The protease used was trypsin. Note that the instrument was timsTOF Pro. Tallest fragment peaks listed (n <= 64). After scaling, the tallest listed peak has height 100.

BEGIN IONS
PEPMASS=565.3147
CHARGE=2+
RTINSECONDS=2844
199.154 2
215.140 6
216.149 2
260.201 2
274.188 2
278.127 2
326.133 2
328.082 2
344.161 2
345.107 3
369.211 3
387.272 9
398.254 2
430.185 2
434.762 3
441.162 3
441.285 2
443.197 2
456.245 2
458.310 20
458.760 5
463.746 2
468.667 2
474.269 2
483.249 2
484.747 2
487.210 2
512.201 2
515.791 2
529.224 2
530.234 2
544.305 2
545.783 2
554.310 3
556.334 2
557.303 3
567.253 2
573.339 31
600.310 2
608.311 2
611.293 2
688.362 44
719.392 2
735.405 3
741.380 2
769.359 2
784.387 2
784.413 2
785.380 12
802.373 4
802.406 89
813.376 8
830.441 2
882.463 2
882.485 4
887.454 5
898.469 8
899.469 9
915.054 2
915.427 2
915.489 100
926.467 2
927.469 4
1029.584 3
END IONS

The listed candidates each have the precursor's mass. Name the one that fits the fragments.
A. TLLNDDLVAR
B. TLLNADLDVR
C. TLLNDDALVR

Answer: C
Matched ions (b and y): 7 for A, 5 for B and 9 for C.

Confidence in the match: 0.99
Labelled peaks: 215.14 = b2, 274.19 = y2, 345.11 = internal NDD, 387.27 = y3, 441.29 = y4-NH3, 456.25 = internal LLND, 458.31 = y4, 557.30 = b5, 573.34 = y5, 688.36 = y6, 784.39 = y7-H2O, 785.38 = y7-NH3, 802.41 = y7, 898.47 = y8-NH3, 915.49 = y8